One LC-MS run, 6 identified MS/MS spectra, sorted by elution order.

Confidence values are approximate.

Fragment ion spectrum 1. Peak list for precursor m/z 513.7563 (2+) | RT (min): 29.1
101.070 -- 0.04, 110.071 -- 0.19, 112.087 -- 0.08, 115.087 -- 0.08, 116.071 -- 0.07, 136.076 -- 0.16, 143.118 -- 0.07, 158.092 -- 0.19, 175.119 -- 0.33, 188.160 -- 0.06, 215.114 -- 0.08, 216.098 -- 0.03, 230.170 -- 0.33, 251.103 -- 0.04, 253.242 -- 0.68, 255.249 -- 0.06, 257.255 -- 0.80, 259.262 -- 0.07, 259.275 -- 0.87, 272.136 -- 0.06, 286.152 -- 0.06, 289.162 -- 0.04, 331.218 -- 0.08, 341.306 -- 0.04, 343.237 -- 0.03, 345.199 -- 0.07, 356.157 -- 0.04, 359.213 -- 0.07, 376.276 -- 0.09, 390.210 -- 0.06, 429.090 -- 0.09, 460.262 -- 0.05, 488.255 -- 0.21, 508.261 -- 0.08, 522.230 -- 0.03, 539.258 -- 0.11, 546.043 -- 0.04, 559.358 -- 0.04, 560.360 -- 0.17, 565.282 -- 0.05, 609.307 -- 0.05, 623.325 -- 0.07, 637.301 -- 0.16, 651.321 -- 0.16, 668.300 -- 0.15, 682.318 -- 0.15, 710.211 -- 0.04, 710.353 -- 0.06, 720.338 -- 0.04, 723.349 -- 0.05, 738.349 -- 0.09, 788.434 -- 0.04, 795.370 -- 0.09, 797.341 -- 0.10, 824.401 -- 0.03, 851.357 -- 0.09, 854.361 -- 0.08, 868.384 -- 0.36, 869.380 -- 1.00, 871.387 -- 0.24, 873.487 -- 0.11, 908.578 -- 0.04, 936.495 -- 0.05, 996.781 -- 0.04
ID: (+229.16)-EEYSGGR (confidence 99%)
Precursor error: -0.0 ppm; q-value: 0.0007; Neutral mass: 1025.498 Da
Assignments: 112.087 imm(R-NH3), 136.076 imm(Y), 158.092 y1-NH3, 175.119 y1, 215.114 y2-NH3, 230.170 whole tag, 272.136 y3-NH3, 289.162 y3, 331.218 a1, 359.213 b1, 460.262 a2, 488.255 b2, 522.230 y5-NH3, 539.258 y5, 623.325 a3, 651.321 b3, 668.300 y6, 710.353 a4, 720.338 b4-H2O, 738.349 b4, 795.370 b5

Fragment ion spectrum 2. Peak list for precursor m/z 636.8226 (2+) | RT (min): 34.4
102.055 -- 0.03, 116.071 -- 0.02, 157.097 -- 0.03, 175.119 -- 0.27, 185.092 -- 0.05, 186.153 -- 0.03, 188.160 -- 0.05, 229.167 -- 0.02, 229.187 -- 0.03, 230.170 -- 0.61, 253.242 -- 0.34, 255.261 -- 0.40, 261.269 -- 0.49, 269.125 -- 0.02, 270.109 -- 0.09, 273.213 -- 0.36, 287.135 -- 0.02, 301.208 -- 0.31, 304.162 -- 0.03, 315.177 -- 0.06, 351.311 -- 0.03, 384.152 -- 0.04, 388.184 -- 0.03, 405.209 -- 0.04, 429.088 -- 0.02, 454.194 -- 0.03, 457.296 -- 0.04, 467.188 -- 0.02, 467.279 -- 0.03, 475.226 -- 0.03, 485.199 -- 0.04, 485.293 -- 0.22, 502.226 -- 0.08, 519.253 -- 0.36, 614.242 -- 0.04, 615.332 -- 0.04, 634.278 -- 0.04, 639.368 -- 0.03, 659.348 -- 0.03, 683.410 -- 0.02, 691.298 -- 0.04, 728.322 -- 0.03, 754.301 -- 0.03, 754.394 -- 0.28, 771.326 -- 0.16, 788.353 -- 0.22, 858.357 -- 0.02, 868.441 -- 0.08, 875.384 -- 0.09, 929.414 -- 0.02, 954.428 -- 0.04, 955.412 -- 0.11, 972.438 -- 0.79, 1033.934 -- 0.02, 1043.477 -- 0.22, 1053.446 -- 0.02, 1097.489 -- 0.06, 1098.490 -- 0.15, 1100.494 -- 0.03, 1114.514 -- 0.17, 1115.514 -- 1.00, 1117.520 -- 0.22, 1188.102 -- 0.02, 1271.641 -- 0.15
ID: (+229.16)-APSPGDNTER (confidence 99%)
Precursor error: -0.2 ppm; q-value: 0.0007; Neutral mass: 1271.631 Da
Assignments: 102.055 imm(E), 157.097 PS-CO internal, 175.119 y1, 185.092 PS internal, 230.170 whole tag, 270.109 PGD internal, 273.213 a1, 287.135 y2-NH3, 301.208 b1, 304.162 y2, 384.152 PGDN internal, 388.184 y3-NH3, 405.209 y3, 454.194 PSPGD internal, 457.296 a3, 467.279 b3-H2O, 485.199 PGDNT internal, 485.293 b3, 502.226 y4-NH3, 519.253 y4, 614.242 PGDNTE internal, 634.278 y5, 639.368 b5, 691.298 y6, 754.394 b6, 771.326 y7-NH3, 788.353 y7, 858.357 y8-NH3, 868.441 b7, 875.384 y8, 954.428 y9-H2O, 955.412 y9-NH3, 972.438 y9

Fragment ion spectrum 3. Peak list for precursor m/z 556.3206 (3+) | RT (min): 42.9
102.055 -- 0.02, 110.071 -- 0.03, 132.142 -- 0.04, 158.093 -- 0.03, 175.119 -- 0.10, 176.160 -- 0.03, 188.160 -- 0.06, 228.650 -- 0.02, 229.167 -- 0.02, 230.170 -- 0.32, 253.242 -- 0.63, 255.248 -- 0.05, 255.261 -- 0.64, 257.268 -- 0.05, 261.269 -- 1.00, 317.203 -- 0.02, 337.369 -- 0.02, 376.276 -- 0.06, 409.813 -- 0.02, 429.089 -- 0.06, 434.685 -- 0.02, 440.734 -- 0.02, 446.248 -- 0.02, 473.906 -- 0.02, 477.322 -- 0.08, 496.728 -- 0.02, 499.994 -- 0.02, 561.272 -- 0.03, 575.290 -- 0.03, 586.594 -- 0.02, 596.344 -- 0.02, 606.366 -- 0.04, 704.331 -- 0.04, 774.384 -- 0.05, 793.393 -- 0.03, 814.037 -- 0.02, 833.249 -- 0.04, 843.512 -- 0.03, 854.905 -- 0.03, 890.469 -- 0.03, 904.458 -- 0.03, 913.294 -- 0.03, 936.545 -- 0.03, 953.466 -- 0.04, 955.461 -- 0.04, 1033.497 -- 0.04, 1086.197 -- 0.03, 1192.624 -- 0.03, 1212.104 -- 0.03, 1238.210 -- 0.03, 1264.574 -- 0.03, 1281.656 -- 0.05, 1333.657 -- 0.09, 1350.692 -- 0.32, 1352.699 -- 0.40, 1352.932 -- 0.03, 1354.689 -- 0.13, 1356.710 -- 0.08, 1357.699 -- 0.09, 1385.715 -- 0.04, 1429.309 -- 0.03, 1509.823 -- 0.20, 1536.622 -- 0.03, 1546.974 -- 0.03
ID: (+229.16)-SEEEK(+229.16)ETK(+229.16) (confidence 90%)
Precursor error: +0.4 ppm; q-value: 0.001; Neutral mass: 1665.940 Da
Assignments: 102.055 imm(E), 230.170 whole tag, 317.203 b1, 376.276 y1, 446.248 b2, 477.322 y2, 575.290 b3, 606.366 y3, 704.331 b4

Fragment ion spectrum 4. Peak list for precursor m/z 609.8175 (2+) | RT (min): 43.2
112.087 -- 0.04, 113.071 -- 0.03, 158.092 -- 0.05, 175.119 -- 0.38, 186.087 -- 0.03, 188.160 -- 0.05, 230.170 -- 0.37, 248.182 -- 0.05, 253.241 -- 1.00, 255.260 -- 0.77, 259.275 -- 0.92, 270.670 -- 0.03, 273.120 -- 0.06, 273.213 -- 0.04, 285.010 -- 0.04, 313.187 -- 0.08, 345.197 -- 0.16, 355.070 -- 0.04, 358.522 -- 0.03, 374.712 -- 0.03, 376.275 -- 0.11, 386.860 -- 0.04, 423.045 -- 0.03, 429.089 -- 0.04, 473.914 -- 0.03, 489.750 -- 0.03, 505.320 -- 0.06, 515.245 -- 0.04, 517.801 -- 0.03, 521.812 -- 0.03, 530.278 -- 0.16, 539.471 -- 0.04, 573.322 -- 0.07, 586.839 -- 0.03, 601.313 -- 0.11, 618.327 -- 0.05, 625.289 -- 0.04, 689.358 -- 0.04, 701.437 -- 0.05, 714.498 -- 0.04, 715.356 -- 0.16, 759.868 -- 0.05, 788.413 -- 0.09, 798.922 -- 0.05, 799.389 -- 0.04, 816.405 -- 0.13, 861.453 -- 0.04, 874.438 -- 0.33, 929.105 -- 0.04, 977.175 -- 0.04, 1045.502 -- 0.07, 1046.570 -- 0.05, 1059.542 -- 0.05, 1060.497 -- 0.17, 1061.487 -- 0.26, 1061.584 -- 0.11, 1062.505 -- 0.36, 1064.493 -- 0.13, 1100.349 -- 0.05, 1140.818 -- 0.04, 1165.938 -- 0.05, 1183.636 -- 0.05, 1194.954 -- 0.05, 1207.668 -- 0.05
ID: (+229.16)-DANANTLDR (confidence 99%)
Precursor error: +0.1 ppm; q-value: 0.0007; Neutral mass: 1217.620 Da
Assignments: 112.087 imm(R-NH3), 158.092 y1-NH3, 175.119 y1, 230.170 whole tag, 273.120 y2-NH3, 345.197 b1, 530.278 b3, 573.322 a4, 601.313 b4, 689.358 y6, 715.356 b5, 788.413 a6, 816.405 b6, 874.438 y8

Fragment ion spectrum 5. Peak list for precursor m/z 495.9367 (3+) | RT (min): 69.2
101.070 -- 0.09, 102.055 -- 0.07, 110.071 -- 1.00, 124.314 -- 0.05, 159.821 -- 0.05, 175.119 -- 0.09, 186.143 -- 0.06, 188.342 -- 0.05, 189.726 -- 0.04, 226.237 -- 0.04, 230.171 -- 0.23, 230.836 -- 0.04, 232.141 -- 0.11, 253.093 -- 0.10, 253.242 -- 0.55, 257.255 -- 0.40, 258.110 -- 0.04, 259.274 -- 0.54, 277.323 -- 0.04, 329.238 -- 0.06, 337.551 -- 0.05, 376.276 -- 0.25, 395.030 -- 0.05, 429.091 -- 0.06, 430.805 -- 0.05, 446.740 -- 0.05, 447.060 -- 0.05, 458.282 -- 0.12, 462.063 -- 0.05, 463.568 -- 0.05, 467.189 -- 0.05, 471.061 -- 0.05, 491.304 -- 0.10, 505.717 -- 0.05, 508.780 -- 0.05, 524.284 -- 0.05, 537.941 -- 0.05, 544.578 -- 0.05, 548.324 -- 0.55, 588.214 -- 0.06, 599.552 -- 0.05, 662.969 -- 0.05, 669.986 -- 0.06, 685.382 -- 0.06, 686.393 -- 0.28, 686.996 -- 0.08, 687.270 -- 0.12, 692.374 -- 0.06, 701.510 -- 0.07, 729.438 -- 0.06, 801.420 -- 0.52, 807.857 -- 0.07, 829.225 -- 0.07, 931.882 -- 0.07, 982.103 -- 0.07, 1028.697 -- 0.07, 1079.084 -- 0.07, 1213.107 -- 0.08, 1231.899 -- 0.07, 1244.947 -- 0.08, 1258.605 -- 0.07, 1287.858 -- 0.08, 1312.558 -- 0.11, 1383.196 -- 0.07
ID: (+229.16)-VEIDDHGDK(+229.16) (confidence 99%)
Precursor error: +0.4 ppm; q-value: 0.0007; Neutral mass: 1484.788 Da
Assignments: 102.055 imm(E), 110.071 imm(H), 230.171 whole tag, 329.238 b1, 376.276 y1, 458.282 b2, 491.304 y2, 548.324 y3, 685.382 y4, 686.393 b4, 801.420 b5

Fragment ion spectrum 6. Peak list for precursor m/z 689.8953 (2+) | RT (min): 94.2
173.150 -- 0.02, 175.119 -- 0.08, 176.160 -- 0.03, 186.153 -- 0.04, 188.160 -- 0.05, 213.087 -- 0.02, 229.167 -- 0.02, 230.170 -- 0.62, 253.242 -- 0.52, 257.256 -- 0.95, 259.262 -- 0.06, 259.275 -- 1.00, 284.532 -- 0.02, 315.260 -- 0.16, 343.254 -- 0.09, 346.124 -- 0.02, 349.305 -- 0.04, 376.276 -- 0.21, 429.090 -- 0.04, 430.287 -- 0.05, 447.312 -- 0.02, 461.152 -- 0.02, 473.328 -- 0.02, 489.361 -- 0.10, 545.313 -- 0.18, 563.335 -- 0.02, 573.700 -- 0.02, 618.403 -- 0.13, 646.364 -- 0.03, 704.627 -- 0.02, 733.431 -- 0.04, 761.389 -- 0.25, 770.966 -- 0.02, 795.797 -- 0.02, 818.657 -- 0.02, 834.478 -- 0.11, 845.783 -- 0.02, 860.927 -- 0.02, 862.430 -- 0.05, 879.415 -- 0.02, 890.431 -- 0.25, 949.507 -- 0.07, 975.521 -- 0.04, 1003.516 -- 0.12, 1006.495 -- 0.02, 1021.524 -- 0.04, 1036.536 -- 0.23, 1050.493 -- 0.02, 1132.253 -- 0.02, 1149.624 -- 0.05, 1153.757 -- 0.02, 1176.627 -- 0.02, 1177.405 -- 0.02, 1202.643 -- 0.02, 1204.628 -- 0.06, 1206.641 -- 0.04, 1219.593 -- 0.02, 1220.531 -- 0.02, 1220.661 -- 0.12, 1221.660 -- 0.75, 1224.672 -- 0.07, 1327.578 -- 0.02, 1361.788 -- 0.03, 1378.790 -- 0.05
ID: (+229.16)-ISDTDEIK(+229.16) (confidence 99%)
Precursor error: +0.2 ppm; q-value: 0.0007; Neutral mass: 1377.776 Da
Assignments: 230.170 whole tag, 315.260 a1, 343.254 b1, 346.124 TDE internal, 376.276 y1, 430.287 b2, 461.152 DTDE internal, 489.361 y2, 545.313 b3, 618.403 y3, 646.364 b4, 733.431 y4, 761.389 b5, 834.478 y5, 862.430 a6, 890.431 b6, 949.507 y6, 975.521 a7, 1003.516 b7, 1036.536 y7, 1378.790 parent

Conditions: The biological material was derived from Mytilus galloprovincialis. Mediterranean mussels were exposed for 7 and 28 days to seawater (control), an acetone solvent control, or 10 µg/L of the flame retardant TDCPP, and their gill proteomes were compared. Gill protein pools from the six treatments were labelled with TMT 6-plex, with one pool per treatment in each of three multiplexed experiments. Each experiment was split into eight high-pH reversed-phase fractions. Recorded for this sample: run type: fraction series; material: gills; mixed conditions: control, solvent control (acetone) and TDCPP 10 µg/L at 7 and 28 days; extract: high pH reversed-phase peptide fraction; fraction: fraction 1. The protease used was trypsin. Spectra from LTQ Orbitrap Elite.